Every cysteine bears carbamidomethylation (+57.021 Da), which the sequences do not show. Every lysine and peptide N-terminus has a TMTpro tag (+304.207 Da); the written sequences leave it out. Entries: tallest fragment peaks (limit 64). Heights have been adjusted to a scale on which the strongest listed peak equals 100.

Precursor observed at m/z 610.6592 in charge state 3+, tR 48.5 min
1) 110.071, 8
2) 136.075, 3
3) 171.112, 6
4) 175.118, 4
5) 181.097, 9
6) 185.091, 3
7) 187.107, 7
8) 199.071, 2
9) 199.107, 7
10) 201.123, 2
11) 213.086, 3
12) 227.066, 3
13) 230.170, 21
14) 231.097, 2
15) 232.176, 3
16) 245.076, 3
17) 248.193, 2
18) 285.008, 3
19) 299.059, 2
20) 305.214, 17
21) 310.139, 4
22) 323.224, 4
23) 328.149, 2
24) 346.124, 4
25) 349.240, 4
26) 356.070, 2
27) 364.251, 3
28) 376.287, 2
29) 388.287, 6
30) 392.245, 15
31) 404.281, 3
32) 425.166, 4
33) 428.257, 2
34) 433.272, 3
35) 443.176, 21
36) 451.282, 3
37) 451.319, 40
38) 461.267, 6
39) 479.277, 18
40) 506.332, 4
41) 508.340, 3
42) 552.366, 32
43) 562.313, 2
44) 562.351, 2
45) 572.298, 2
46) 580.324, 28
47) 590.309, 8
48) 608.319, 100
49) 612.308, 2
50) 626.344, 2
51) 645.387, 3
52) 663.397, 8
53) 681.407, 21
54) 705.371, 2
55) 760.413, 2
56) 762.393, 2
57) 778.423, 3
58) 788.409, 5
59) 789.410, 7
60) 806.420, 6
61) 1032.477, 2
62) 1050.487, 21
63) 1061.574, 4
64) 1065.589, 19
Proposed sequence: SSEPTEDVETK
Reliability: 99%
Mods: only the fixed ones
Precursor mass error: +0.3 ppm
Cleavages seen: 9 of 10
Precursor neutral mass: 1828.956 Da
Residues the ladder does not order: E6-D7
Annotation:
ion	m/z
b3	608.32
y1	451.32
y2	552.37
a3	580.32
internal-PTED	443.18
y3	681.41
b7	1050.49
b2	479.28
whole tag	305.21
b1	392.25
internal-PT-H2O	181.10
b3-H2O	590.31
y3-H2O	663.40
internal-PT	199.11
b2-H2O	461.27
internal-PT-CO	171.11
b5	806.42
b5-H2O	788.41
internal-EPT-H2O	310.14
internal-TED	346.12
a1	364.25
internal-TE-H2O	213.09
internal-ED-H2O	227.07
a2	451.28
internal-ED	245.08
a5	778.42
b7-H2O	1032.48
internal-TE	231.10
internal-EPT	328.15
b4	705.37

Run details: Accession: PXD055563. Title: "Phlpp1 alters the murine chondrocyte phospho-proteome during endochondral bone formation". The sample analysed here came from Mus musculus. Conditions of this sample: material: chondrocytes; extract: total protein (unenriched); fraction: 11. The protease used was trypsin. The data come from Orbitrap Fusion Lumos.